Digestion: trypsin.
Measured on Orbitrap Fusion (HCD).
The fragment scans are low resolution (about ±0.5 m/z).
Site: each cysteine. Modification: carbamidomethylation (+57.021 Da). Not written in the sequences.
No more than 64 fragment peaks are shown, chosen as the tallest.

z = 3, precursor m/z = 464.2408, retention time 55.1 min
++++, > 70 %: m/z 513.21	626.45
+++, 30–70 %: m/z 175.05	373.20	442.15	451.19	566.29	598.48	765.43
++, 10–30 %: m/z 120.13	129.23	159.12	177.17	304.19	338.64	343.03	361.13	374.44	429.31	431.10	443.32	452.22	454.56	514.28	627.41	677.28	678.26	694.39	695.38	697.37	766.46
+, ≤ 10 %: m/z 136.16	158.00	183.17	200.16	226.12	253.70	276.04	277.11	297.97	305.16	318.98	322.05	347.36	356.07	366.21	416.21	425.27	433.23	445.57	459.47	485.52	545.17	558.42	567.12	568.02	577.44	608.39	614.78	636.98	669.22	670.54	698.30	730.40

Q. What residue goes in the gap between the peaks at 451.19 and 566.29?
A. Taking the difference yields 115.10, in agreement with aspartate (D), residue mass 115.03.

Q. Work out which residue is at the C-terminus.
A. Residue: arginine (R).

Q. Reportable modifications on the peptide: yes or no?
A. None.

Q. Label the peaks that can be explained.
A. y1 +R (175.05) | y2 +E (304.19) | y3 +F (451.19) | y3++ (226.12) | y4 +D (566.29) | y5 +Q (694.39) | y6 +A (765.43) | b4 (442.15) | b5 +A (513.21) | b6 +L (626.45) | b7 +A (697.37) | y3-H2O (433.23) | y5-NH3 (677.28) | b4-NH3 (425.27) | a1 (129.23) | F immonium (120.13) | b4 M+1 (443.32) | y3 M+1 (452.22) | b5 M+1 (514.28) | y4 M+1 (567.12) | b6 M+1 (627.41) | y5 M+1 (695.38) | b7 M+1 (698.30) | y6 M+1 (766.46)

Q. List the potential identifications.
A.
1. RGLDALAQDFER (confidence 99%)